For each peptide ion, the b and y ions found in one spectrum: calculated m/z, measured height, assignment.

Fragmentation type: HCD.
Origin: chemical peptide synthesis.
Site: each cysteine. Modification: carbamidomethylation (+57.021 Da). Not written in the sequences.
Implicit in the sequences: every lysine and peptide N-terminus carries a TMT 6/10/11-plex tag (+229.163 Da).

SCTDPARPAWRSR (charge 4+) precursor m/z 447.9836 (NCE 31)
175.119 / 2 = y1
317.202 / 1 = b1
366.209 / 100 = y9+++
386.714 / 2 = y6++
477.233 / 3 = b2
548.810 / 3 = y9++
578.281 / 2 = b3
693.307 / 36 = b4

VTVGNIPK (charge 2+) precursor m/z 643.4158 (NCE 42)
329.239 / 30 = b1
376.276 / 16 = y1
430.286 / 26 = b2
473.328 / 100 = y2
529.355 / 10 = b3
586.376 / 13 = b4
700.419 / 47 = b5
757.477 / 11 = y5
813.503 / 12 = b6
856.545 / 4 = y6
957.593 / 6 = y7

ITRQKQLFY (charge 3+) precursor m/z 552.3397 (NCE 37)
182.081 / 90 = y1
300.705 / 48 = b3++
329.150 / 100 = y2
343.254 / 71 = b1
364.734 / 14 = b4++
444.302 / 43 = b2
543.363 / 86 = b5++
600.403 / 48 = b3
606.359 / 24 = y7++
607.393 / 62 = b6++
656.882 / 71 = y8++
663.935 / 43 = b7++
728.462 / 52 = b4
737.469 / 14 = b8++
927.550 / 24 = y5
1055.609 / 24 = y6

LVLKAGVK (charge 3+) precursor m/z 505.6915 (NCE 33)
343.254 / 50 = b1
376.276 / 35 = y1
442.323 / 34 = b2
456.836 / 50 = b4++
475.344 / 9 = y2
480.834 / 38 = y5++
492.355 / 30 = b5++
520.865 / 21 = b6++
532.366 / 31 = y3
537.376 / 64 = y6++
555.407 / 13 = b3
570.399 / 31 = b7++
586.910 / 100 = y7++
603.403 / 35 = y4

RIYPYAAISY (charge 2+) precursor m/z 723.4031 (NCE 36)
182.081 / 21 = y1
269.113 / 30 = y2
386.271 / 5 = b1
461.771 / 33 = b5++
497.290 / 91 = b6++
499.355 / 4 = b2
532.808 / 100 = b7++
589.350 / 14 = b8++
632.866 / 7 = b9++
662.419 / 9 = b3
922.535 / 13 = b5
993.572 / 34 = b6
1064.609 / 75 = b7
1177.693 / 5 = b8
1264.725 / 1 = b9

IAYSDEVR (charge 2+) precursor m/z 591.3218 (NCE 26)
175.119 / 61 = y1
274.187 / 63 = y2
343.254 / 37 = b1
403.230 / 97 = y3
414.291 / 17 = b2
577.355 / 13 = b3
605.289 / 8 = y5
664.387 / 6 = b4
768.352 / 14 = y6
779.414 / 100 = b5
839.389 / 56 = y7
908.456 / 94 = b6
1007.525 / 41 = b7